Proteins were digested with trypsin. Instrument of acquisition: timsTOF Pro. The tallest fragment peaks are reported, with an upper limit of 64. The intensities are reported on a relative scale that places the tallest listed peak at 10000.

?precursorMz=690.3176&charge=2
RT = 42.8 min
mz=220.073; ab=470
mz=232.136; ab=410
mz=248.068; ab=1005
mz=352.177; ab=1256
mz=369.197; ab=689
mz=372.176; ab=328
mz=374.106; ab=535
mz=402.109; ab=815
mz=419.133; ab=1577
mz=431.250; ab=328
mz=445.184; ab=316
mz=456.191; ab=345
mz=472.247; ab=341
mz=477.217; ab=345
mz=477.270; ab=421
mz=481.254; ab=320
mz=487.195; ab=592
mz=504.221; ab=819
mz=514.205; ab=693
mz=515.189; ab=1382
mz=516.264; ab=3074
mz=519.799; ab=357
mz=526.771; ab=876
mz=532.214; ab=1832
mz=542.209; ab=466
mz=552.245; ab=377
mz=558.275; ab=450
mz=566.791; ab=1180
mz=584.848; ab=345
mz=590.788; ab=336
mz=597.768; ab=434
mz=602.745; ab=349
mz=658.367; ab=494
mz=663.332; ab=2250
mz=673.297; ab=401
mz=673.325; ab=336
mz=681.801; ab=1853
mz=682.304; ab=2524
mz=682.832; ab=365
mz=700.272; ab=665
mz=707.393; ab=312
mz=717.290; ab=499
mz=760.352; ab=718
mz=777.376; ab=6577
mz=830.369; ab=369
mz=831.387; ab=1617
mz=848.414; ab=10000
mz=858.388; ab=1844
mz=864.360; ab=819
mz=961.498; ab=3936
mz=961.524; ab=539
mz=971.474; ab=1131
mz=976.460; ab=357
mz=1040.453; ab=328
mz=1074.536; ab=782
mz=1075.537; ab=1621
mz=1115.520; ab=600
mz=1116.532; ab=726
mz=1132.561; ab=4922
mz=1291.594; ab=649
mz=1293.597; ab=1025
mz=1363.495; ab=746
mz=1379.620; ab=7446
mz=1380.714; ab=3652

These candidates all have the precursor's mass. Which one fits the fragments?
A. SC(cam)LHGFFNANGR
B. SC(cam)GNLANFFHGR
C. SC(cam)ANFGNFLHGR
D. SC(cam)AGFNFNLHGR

B, SC(cam)GNLANFFHGR.

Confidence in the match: 0.99
Fragment matches: {"232.136": "y2", "369.197": "y3", "516.264": "y4", "663.332": "y5", "777.376": "y6", "848.414": "y7", "961.498": "y8", "481.254": "y8++", "1075.537": "y9", "1132.561": "y10", "566.791": "y10++", "248.068": "b2", "419.133": "b4", "532.214": "b5", "717.290": "b7", "864.360": "b8", "352.177": "y3-NH3", "760.352": "y6-NH3", "831.387": "y7-NH3", "1115.520": "y10-NH3", "558.275": "y10-NH3++", "402.109": "b4-NH3", "514.205": "b5-H2O", "515.189": "b5-NH3", "700.272": "b7-NH3", "220.073": "a2", "504.221": "a5", "681.801": "precursor-NH3++", "1379.620": "precursor", "445.184": "internal-C(cam)GNL", "682.304": "precursor-NH3++ iso1", "1116.532": "y10-NH3 iso1"}